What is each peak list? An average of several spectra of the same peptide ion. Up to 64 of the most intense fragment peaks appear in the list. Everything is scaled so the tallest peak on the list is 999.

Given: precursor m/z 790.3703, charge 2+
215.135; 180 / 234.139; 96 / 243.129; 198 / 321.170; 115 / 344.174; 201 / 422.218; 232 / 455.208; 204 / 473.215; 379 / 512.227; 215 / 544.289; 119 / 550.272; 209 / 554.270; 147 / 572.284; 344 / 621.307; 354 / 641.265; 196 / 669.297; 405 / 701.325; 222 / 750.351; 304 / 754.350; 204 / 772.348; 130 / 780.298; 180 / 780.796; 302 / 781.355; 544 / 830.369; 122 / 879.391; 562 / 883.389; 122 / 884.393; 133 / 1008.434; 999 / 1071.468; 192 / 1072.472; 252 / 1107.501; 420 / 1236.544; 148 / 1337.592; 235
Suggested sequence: IETEVEEEAQTSSK (99%)
Modified residues: none; Elemental formula: C64H106N16O30; Theoretical neutral mass: 1578.7261 Da; Share of listed intensity explained: 76%; Bond coverage: 11 of 13
Interpreted peaks: a2 (215.135); y2 (234.139); b2 (243.129); y3 (321.170); b3 (344.174); y4 (422.218); b4-H2O (455.208); b4 (473.215); a5 (544.289); y5 (550.272); b5 (572.284); y6 (621.307); y12++ (669.297); b6 (701.325); y7 (750.351); precursor-H2O++ (781.355); b7 (830.369); y8 (879.391); y9 (1008.434); y10 (1107.501); y11 (1236.544); y12 (1337.592)

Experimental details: Taxonomy: Zea mays. Fragmentation method: CID.